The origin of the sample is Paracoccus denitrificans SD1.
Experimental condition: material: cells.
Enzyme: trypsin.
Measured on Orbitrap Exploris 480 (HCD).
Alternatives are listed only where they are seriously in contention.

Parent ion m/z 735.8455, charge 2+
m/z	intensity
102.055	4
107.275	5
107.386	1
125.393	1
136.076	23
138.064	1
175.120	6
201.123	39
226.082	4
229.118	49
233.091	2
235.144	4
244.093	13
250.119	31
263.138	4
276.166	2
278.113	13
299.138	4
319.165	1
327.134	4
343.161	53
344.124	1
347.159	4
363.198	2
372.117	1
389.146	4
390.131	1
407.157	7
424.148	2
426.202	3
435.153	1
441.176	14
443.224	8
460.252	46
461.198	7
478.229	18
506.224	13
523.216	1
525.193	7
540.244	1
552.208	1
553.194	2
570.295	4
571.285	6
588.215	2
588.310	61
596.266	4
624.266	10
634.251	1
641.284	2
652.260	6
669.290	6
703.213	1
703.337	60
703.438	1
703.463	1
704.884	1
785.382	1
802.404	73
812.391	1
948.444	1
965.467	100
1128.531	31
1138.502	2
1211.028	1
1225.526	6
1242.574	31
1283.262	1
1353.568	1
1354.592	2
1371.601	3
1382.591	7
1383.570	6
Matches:
- VENYYVDQPSTR [99%]
PTMs: none | Formula: C64H95N17O23 | Backbone bonds with an ion: 10 of 11 | Protein's organism: Paracoccus denitrificans
Explained peaks: 102.055 (imm. E); 136.076 (imm. Y); 175.120 (y1); 201.123 (a2); 226.082 (internal-EN-H2O); 229.118 (b2); 235.144 (internal-YV-CO); 244.093 (internal-EN); 250.119 (internal-NY-CO); 263.138 (internal-YV); 276.166 (y2); 278.113 (internal-NY); 299.138 (internal-YY-CO); 327.134 (internal-YY); 343.161 (b3); 363.198 (y3); 389.146 (internal-ENY-H2O); 407.157 (internal-ENY); 426.202 (internal-YYV); 441.176 (internal-NYY); 443.224 (y4-NH3); 460.252 (y4); 478.229 (a4); 506.224 (b4); 540.244 (internal-NYYV); 570.295 (y5-H2O); 571.285 (y5-NH3); 588.310 (y5); 652.260 (b5-NH3); 669.290 (b5); 703.337 (y6); 785.382 (y7-NH3); 802.404 (y7); 948.444 (y8-NH3); 965.467 (y8); 1128.531 (y9); 1242.574 (y10); 1354.592 (y11-NH3)